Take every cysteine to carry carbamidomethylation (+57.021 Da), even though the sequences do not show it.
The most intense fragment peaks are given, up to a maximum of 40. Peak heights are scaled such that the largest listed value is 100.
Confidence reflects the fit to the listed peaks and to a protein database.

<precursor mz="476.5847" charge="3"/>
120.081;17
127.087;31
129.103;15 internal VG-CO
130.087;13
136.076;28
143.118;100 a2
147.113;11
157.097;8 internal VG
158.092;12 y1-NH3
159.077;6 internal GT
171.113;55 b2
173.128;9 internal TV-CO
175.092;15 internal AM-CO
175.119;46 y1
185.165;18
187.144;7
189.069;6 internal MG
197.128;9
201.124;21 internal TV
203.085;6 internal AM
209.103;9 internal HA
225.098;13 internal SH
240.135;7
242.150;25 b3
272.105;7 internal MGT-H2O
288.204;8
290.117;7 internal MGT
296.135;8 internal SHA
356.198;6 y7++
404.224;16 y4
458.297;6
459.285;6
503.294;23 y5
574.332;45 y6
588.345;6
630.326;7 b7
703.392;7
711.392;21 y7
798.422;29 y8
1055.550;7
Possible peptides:
  GLAMGTVSHAVGTAR, 99%
Precursor mass error: -2.0 ppm | Bond coverage: 8 of 14 | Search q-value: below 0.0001 | Protein's organism: Proteus mirabilis

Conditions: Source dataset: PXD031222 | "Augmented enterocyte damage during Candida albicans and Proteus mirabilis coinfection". Species in the dataset: Candida albicans and Proteus mirabilis HI4320. Conditions of this sample: strain: HI4320; medium: KBM cell culture medium; treatment: none (unconditioned medium); time: 5 h. Digestion enzyme: trypsin. Instrument used: Q Exactive HF.